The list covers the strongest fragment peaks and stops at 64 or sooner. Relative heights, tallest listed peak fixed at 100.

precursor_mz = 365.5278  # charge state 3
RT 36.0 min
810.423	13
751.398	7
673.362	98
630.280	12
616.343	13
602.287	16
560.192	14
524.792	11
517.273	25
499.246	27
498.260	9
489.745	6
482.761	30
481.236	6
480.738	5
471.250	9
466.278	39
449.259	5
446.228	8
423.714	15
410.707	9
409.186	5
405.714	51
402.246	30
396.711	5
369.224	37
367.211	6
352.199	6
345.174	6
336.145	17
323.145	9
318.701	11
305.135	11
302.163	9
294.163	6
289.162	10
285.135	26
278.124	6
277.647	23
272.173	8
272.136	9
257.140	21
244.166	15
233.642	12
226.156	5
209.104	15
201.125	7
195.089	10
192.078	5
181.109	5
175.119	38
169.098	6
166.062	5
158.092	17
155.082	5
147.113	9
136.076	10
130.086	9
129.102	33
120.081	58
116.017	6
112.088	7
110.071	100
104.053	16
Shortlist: {"VNAHGVDLNR": "99%"}
Mass error: -1.2 ppm; Precursor neutral mass: 1093.562 Da; Order taken from the database: N2-A3
Assigned peaks:
110.071 → H immonium
112.088 → R-NH3 immonium
158.092 → y1-NH3+
175.119 → y1+
272.136 → y2-NH3+
289.162 → y2+
323.145 → int(NAH)
396.711 → y7-H2O++
402.246 → y3+
405.714 → y7++
409.186 → int(HGVD)
489.745 → y9-NH3++
498.260 → y9++
517.273 → y4+
616.343 → y5+
673.362 → y6+
810.423 → y7+

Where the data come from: Species of origin: Dreissena rostriformis bugensis. Sample details: material: digestive gland. Enzyme: trypsin. Which instrument? Q Exactive HF-X.